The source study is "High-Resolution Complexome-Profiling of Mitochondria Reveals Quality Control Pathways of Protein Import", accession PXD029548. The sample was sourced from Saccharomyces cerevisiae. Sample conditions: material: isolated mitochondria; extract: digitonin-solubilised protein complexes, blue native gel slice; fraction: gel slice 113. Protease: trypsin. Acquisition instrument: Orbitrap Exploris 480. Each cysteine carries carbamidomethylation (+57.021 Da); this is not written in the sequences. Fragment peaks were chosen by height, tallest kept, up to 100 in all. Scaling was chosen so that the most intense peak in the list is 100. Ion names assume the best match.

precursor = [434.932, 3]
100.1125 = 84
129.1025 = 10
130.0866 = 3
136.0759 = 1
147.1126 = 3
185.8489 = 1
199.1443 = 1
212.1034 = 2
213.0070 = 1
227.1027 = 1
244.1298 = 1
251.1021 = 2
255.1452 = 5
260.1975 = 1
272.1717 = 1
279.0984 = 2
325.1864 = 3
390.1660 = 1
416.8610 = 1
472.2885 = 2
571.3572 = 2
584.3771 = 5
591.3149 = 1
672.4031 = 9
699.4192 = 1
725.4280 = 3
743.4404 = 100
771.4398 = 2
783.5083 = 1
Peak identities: 147.11 -> y1 | 260.20 -> y2 | 584.38 -> y5 | 783.51 -> y7 | 244.13 -> b2 | 591.31 -> b5 | 129.10 -> y1-H2O | 130.09 -> y1-NH3 | 227.10 -> b2-NH3 | 390.17 -> b3-NH3 | 136.08 -> Y immonium
Rank 1: KDYLAKPNILK
Certainty: 90%
Chemical formula: C61H103N15O16
Share of listed intensity explained: 11%
Bonds covered: 6 of 10
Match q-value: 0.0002
Observed mass: 1301.774 Da